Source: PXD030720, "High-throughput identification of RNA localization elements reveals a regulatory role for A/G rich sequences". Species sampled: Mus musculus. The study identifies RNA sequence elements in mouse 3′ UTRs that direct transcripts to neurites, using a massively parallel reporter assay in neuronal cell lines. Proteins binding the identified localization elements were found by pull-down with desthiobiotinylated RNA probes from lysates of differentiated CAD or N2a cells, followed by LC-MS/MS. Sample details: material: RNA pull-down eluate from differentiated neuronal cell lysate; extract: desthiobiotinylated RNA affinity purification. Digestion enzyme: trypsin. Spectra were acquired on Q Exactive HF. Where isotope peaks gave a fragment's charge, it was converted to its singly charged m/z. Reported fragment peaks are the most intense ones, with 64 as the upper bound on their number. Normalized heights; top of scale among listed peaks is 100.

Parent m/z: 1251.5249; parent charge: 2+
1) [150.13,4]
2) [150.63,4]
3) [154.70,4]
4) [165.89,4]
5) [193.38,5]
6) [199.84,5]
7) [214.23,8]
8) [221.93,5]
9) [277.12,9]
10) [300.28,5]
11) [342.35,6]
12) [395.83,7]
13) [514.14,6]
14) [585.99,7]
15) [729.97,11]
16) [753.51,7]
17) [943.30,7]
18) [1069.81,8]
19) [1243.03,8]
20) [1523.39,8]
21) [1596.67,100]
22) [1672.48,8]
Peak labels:
  1596.67 y14
  1243.03 p-NH3²⁺
  277.12 FE internal
Peptide call: QVFESDEAPDGSSYQDEQDDLK
Confidence: possible, 60%
Measured neutral mass: 2501.035 Da